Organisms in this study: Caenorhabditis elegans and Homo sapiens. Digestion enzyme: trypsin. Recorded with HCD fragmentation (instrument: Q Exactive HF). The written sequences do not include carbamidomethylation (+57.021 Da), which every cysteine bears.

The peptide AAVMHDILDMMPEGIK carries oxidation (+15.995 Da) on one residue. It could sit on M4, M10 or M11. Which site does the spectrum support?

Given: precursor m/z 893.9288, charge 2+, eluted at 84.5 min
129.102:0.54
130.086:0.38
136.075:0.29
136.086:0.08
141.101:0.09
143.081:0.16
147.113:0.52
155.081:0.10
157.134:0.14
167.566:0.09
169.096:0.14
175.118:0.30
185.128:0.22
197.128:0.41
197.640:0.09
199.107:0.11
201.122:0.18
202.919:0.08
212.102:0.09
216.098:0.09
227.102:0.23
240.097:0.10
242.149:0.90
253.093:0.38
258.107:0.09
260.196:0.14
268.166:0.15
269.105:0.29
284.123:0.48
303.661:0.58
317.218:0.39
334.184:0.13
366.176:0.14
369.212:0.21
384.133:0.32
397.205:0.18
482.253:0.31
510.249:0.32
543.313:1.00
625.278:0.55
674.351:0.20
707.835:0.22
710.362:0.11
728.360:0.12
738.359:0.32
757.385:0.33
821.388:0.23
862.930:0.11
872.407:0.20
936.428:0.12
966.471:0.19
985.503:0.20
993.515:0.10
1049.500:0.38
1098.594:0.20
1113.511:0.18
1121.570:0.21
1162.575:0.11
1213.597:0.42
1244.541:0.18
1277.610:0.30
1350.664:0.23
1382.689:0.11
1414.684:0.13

AAVMHDILDM[Oxidation]MPEGIK, with M10 as the site. Take y6 at 674.351 and b10 at 1113.511: this evidence fits M10 and not M11. M10 fits b6 at 625.278, b7 at 738.359 and y9 at 1049.500; the alternative, M4, fails to.

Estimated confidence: almost certain, 98%
Peaks accounted for: y1-H2O 129.102; y1-NH3 130.086; b2 143.081; y1 147.113; internal PE-CO 199.107; internal PE 227.102; b3 242.149; internal HD 253.093; y2 260.196; internal MH 269.105; internal PEG 284.123; y3 317.218; internal HDI 366.176; internal MHD 384.133; internal PEGI 397.205; a5 482.253; b5 510.249; y5 543.313; b6 625.278; y6 674.351; y12^2+ 707.835; a7 710.362; b7 738.359; y7 821.388; b9 966.471; y9-CH4SO 985.503; y9 1049.500; b10 1113.511; y10 1162.575; b11 1244.541; y11 1277.610; y12-CH4SO 1350.664